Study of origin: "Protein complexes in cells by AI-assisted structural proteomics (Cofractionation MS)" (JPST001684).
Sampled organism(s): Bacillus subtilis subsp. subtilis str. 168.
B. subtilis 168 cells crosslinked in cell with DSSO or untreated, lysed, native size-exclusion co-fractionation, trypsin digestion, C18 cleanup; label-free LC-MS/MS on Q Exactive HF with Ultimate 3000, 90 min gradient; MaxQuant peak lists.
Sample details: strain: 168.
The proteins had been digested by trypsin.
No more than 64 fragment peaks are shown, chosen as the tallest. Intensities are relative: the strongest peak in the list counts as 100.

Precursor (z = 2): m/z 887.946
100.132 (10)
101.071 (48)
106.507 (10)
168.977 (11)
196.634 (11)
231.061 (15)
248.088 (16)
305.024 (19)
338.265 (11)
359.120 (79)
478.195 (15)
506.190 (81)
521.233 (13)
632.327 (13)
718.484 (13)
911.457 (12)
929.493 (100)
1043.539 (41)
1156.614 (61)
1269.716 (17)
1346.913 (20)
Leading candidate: DDQFIINPTVDQLEK
Confidence in the match: very strong, 99%
Modifications: none; Bonds covered: 7 of 14; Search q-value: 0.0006; Protein: Polyribonucleotide nucleotidyltransferase (pnp, P50849); Protein positions: 158-172; Measured neutral mass: 1773.877 Da
Fragment ions: 632.327 is y5, 929.493 is y8 +PTV, 1043.539 is y9 +N, 1156.614 is y10 +I, 1269.716 is y11 +I, 231.061 is b2 +DD, 359.120 is b3 +Q, 506.190 is b4 +F, 478.195 is a4, 101.071 is imm(Q)